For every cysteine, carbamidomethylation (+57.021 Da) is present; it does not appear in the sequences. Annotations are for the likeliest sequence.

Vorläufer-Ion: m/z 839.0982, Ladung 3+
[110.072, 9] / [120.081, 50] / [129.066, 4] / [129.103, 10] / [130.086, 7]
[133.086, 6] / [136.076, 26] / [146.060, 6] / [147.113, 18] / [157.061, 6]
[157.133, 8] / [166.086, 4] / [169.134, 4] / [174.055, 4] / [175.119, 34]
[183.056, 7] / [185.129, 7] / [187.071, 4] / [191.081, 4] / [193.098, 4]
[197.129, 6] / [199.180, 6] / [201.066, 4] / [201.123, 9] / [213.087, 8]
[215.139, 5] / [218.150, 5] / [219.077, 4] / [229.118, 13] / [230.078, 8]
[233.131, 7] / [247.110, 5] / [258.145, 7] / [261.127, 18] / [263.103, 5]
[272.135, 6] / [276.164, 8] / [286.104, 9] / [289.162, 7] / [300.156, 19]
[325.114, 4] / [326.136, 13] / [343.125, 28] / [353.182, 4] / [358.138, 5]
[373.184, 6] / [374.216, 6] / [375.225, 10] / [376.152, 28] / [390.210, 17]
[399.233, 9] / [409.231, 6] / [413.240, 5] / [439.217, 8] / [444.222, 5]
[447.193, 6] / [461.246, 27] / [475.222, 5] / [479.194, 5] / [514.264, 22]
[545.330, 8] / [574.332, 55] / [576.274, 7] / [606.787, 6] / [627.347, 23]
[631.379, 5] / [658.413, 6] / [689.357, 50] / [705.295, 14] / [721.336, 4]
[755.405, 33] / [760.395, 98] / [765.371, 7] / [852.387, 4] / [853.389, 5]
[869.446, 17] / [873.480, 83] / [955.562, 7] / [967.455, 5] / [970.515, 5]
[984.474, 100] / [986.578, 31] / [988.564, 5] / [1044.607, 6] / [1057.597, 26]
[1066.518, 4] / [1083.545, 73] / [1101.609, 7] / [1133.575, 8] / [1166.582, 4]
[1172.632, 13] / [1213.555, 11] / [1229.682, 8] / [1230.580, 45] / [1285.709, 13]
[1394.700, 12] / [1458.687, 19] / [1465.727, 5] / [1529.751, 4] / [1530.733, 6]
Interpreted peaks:
984.47 → b8
760.40 → y7
873.48 → y8
1083.55 → b9
574.33 → y5
689.36 → y6
1230.58 → b10
175.12 → y1
755.41 → b6
986.58 → y9
376.15 → int M(ox)LD
461.25 → y4
1057.60 → y10
627.35 → b5
514.26 → b4
1458.69 → b12
300.16 → int LDA
261.13 → int M(ox)L
390.21 → y3
869.45 → b7
1172.63 → y11
229.12 → int DL
1285.71 → y12
1394.70 → b12-CH4SO
1213.56 → b10-NH3
399.23 → b3
201.12 → int DL-CO
230.08 → int ND
157.13 → int AL-CO
233.13 → int M(ox)L-CO
765.37 → b13++
289.16 → y2
185.13 → int AL
272.14 → y2-NH3
447.19 → int M(ox)LDA
606.79 → b10-H2O++
373.18 → y3-NH3
1465.73 → b13-CH4SO
475.22 → int DVM(ox)L
247.11 → int VM(ox)
358.14 → int QND
967.46 → b8-NH3
413.24 → int LDAL
444.22 → y4-NH3
721.34 → b12-NH3++
1529.75 → b13
1066.52 → b9-NH3
187.07 → int DA
1166.58 → b10-CH4SO
Top candidate: RLEDLQNDVM(ox)LDALLADIATNR (0.99)
Modifications: oxidation on M10 | Molecular formula: C105H179N31O38S | Share of listed intensity explained: 71% | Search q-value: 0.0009 | Order not shown by the fragments: R1-E3

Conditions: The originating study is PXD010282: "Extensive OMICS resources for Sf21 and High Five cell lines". Species in the dataset: Spodoptera frugiperda and Trichoplusia ni. Experimental condition: strain: Sf21; material: cells; extract: tryptic peptides, high pH reversed-phase prefractionated; method: MaxQuant Andromeda peak list, HCD FTMS. The protease here was trypsin. Multiply charged fragments may be listed at their singly charged m/z, since the data were charge-deconvoluted.